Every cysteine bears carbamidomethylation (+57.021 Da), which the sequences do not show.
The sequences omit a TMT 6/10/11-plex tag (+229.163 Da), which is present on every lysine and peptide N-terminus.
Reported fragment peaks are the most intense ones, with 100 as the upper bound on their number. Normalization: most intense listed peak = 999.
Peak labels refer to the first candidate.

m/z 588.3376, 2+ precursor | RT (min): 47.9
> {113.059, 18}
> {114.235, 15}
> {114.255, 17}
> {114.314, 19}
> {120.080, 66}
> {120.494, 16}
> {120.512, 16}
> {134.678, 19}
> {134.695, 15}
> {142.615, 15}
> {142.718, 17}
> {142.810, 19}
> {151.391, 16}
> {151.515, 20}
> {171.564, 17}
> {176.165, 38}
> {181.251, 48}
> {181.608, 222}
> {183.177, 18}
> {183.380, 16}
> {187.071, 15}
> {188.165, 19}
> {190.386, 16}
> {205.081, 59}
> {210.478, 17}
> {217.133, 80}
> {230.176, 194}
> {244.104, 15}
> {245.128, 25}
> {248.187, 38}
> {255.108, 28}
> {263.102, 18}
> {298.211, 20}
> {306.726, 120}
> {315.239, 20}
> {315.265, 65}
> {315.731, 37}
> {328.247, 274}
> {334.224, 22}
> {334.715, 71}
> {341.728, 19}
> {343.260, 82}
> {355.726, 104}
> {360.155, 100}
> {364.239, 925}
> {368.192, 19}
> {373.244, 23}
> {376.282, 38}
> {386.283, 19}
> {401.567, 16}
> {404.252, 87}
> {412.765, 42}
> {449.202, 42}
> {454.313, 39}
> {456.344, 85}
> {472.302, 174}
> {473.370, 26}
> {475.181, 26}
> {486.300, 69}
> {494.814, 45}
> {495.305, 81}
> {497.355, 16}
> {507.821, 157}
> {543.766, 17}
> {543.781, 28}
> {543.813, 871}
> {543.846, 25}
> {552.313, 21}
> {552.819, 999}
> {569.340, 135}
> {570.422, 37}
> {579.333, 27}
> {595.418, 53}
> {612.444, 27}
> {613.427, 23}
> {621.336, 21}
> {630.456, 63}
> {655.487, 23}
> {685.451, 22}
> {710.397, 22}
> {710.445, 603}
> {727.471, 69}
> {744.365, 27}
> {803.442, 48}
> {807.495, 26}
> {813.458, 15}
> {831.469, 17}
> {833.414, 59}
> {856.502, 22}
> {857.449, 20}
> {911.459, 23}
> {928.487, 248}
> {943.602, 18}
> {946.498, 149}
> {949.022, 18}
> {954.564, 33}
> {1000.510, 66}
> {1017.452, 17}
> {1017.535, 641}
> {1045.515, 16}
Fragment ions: b4(2+) 364.239; b7(2+) 543.813; b4-NH3 710.445; b4-NH3(2+) 355.726; int. DPF 360.155; b5-NH3(2+) 404.252; b2 456.344; b1 343.260; b4 727.471; b6(2+) 486.300; F immonium 120.080; a1 315.265; y7 833.414; y2 205.081; b3-NH3 595.418; b5(2+) 412.765; y4 449.202; b6-NH3 954.564; b3 612.444; precursor-H2O(2+) 579.333; int. DPFD 475.181; b5-NH3 807.495; y2-H2O 187.071
Peptide: ILRDPFDA
How sure: 99%
Other contenders: none
Molecular formula: C51[13C]4H87N12[15N]O15
Precursor mass error: +4.9 ppm
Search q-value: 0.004
Precursor neutral mass: 1174.661 Da
Termini: one end was not made by the enzyme

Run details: This sample is of Escherichia coli origin. Conditions of this sample: strain: DH5-alpha; material: cell lysate digest; medium: LB broth. Proteins were subjected to digestion with trypsin. Measured on Orbitrap Fusion (HCD).